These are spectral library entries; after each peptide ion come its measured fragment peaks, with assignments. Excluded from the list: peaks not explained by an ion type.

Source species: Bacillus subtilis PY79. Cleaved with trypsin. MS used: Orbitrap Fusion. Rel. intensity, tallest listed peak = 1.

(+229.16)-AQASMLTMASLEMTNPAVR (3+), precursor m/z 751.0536
104.053 (0.176) "imm(M)"
169.098 (0.061) "int PA"
173.129 (0.077) "int SL-CO"
175.119 (0.248) "y1"
197.129 (0.074) "int LT-H2O"
201.124 (0.070) "int SL"
205.101 (0.048) "int TM-CO"
215.140 (0.065) "int LT"
230.171 (0.722) "whole tag"
233.096 (0.060) "int TM"
268.166 (0.048) "int PAV"
301.209 (0.058) "b1"
425.252 (0.177) "y4-NH3"
429.267 (0.102) "b2"
442.279 (0.269) "y4"
500.305 (0.140) "b3"
539.296 (0.062) "y5-NH3"
556.322 (0.156) "y5"
569.326 (0.222) "b4-H2O"
587.337 (0.622) "b4"
657.373 (0.371) "y6"
690.382 (0.151) "a5"
700.368 (0.194) "b5-H2O"
718.378 (1.000) "b5"
788.410 (0.434) "y7"
803.467 (0.059) "a6"
831.462 (0.710) "b6"
899.445 (0.054) "y8-H2O"
914.499 (0.966) "b7-H2O"
917.453 (0.595) "y8"
932.510 (0.986) "b7"
1030.539 (0.210) "y9"
1045.541 (0.130) "b8-H2O"
1063.550 (0.080) "b8"
1117.569 (0.362) "y10"
1134.588 (0.064) "b9"
1188.605 (0.186) "y11"
1203.607 (0.224) "b10-H2O"
Assignment confidence: 0.99

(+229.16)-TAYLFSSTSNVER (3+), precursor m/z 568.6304
120.081 (0.670) "imm(F)"
136.076 (0.081) "imm(Y)"
158.093 (0.020) "y1-NH3"
175.119 (0.143) "y1"
202.083 (0.025) "int SN"
230.171 (0.147) "whole tag"
287.136 (0.027) "y2-NH3"
304.162 (0.036) "y2"
331.219 (0.083) "b1"
374.261 (0.037) "a2"
402.256 (0.366) "b2"
403.231 (0.039) "y3"
500.248 (0.032) "y4-NH3"
517.274 (0.084) "y4"
537.325 (0.183) "a3"
565.320 (1.000) "b3"
604.307 (0.231) "y5"
650.409 (0.109) "a4"
678.404 (0.713) "b4"
705.355 (0.173) "y6"
774.374 (0.025) "y7-H2O"
792.387 (0.236) "y7"
797.478 (0.033) "a5"
825.473 (0.113) "b5"
861.408 (0.034) "y8-H2O"
862.400 (0.025) "y8-NH3"
879.419 (0.351) "y8"
894.494 (0.036) "b6-H2O"
912.505 (0.019) "b6"
981.529 (0.043) "b7-H2O"
1008.475 (0.038) "y9-H2O"
1026.487 (0.096) "y9"
Assignment confidence: 0.99

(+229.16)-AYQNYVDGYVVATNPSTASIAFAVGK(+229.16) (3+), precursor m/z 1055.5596
120.081 (0.084) "imm(F)"
136.076 (0.818) "imm(Y)"
185.092 (0.061) "int PS"
230.171 (0.794) "whole tag"
272.125 (0.079) "int VDG"
301.208 (0.136) "b1"
336.120 (0.088) "int DGY"
357.178 (0.070) "int PSTA"
376.277 (0.499) "y1"
433.298 (1.000) "y2"
464.272 (0.158) "b2"
532.367 (0.596) "y3"
592.331 (0.438) "b3"
603.404 (0.553) "y4"
706.374 (0.453) "b4"
750.473 (0.645) "y5"
821.510 (0.946) "y6"
841.444 (0.253) "a5"
869.437 (0.605) "b5"
934.594 (0.188) "y7"
968.504 (0.421) "b6"
1021.626 (0.348) "y8"
1083.532 (0.343) "b7"
1092.663 (0.143) "y9"
1140.553 (0.489) "b8"
1193.709 (0.088) "y10"
1286.590 (0.063) "b9-NH3"
1303.617 (0.251) "b9"
1377.793 (0.318) "y12"
1402.685 (0.129) "b10"
1501.743 (0.071) "b11"
Assignment confidence: 0.99